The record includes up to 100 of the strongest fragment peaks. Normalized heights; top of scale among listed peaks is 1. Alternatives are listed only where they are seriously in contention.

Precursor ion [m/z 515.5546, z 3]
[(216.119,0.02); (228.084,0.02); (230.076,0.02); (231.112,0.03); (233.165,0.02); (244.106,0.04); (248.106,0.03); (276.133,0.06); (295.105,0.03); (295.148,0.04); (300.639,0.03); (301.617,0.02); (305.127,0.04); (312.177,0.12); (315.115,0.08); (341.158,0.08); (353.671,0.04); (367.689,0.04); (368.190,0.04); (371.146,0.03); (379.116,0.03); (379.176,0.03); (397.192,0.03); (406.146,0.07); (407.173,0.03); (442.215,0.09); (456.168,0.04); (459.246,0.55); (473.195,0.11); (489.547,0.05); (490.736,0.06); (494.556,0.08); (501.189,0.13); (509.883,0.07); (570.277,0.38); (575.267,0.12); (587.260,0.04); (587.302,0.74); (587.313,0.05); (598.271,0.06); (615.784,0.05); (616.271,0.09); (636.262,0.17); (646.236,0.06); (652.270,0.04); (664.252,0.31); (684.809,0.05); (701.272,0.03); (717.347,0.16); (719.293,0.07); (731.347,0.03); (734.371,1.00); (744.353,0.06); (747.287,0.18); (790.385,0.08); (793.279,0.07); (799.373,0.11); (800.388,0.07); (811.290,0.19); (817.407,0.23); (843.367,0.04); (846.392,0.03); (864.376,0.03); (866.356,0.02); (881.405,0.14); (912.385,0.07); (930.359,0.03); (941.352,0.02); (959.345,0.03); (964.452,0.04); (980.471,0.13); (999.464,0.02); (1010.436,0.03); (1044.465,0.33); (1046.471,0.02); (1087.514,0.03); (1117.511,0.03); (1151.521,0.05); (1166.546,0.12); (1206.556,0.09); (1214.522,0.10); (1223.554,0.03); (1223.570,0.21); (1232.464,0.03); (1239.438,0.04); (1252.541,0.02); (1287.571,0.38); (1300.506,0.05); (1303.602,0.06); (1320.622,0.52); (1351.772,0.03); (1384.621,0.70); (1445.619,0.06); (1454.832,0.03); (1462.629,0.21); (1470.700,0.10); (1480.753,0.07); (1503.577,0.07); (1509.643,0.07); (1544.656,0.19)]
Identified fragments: y2 = 312.177 | y3 = 459.246 | y4 = 587.302 | y5 = 734.371 | y5^2+ = 367.689 | y6 = 881.405 | y7 = 1044.465 | y8^2+ = 615.784 | y9 = 1287.571 | y10 = 1384.621 | b3 = 315.115 | b4 = 501.189 | b5 = 664.252 | b6 = 811.290 | y2-17 = 295.148 | y3-17 = 442.215 | y4-17 = 570.277 | y5-17 = 717.347 | y6-64 = 817.407 | y6-17 = 864.376 | y7-64 = 980.471 | y8-64 = 1166.546 | y9-64 = 1223.570 | y10-64 = 1320.622 | b5-18 = 646.236 | b6-64 = 747.287 | b6-18 = 793.279 | a4 = 473.195 | a5 = 636.262 | precursor-17^3+ = 509.883 | precursor = 1544.656 | GW internal = 244.106 | FQ internal = 276.133 | PGW internal = 341.158 | GWY internal = 407.173
Possible sequences:
* C[Carbamidomethyl]PGWYM[Oxidation]FQFHR (prob. 0.99)
Modified residues: carbamidomethylation on C1 and oxidation on M6; Intensity explained: 71%; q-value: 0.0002; From protein: DNA (cytosine-5)-methyltransferase 3-like (Dnmt3l, Q9CWR8); Taxon: Mus musculus; Order not shown by the fragments: H10-R11

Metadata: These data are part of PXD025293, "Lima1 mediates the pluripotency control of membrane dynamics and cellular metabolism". Material from Mus musculus was analysed. The enzyme used for digestion was trypsin. The mass spectrometer used for acquisition was timsTOF Pro. Fragment peaks have been charge-reduced to 1+ wherever their charge could be determined.